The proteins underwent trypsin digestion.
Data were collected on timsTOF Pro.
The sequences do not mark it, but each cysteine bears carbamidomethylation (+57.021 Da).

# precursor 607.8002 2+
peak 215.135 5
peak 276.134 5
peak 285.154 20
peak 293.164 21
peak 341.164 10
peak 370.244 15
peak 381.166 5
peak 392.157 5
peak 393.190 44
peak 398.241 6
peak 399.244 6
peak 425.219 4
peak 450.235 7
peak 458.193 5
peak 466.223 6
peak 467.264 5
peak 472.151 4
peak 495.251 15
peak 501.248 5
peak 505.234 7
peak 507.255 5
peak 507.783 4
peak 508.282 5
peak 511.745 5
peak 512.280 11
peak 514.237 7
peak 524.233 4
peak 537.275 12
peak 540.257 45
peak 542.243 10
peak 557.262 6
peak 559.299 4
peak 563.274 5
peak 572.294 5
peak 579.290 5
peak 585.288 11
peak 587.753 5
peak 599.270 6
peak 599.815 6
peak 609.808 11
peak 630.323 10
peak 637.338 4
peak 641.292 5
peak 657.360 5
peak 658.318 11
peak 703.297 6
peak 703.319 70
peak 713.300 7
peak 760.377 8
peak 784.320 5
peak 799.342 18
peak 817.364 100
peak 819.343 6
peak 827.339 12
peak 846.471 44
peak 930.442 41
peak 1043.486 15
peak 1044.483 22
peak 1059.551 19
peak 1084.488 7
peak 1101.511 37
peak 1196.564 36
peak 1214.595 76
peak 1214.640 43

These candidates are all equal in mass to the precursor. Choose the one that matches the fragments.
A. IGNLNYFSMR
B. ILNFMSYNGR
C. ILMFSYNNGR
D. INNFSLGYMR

Option A.

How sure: 0.99
Ion assignments: 817.364 [y6], 1214.595 [prec], 703.319 [y5], 540.257 [y4], 393.190 [y3], 930.442 [y7], 1101.511 [y9], 1044.483 [y8], 285.154 [b3], 799.342 [y6-H2O], 495.251 [b5-NH3], 370.244 [a4], 512.280 [b5], 658.318 [b6-NH3], 514.237 [y8-NH3 2+], 1084.488 [y9-NH3], 398.241 [b4]